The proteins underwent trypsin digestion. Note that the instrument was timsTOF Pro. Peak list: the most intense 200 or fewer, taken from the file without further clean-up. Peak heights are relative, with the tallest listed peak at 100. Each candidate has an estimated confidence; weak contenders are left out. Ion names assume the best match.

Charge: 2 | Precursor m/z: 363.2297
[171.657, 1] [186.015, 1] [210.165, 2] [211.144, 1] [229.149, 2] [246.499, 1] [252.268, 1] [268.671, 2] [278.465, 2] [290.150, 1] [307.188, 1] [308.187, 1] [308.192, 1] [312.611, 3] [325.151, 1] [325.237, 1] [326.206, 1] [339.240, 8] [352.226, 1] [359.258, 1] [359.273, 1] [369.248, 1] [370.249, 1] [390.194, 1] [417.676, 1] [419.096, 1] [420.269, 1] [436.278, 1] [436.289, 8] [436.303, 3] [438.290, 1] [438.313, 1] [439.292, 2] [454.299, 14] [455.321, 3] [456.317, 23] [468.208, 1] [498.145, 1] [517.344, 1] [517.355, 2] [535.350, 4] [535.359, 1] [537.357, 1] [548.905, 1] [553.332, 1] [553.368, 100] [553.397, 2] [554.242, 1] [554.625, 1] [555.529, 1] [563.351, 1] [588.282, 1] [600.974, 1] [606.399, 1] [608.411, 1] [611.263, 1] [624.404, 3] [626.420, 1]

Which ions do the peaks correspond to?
[(456.317, "y4"), (553.368, "y5"), (624.404, "y6"), (439.292, "y4-NH3"), (268.671, "y5-NH3^2"), (211.144, "int(PI)"), (339.240, "int(PIK)"), (436.289, "int(PPIK)")]

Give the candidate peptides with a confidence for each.
TAPPIKV, 0.95

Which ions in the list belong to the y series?
y4, y5 and y6.

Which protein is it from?
Aspartate--tRNA(Asp/Asn) ligase (aspS, Q9A734), residues 603 to 609.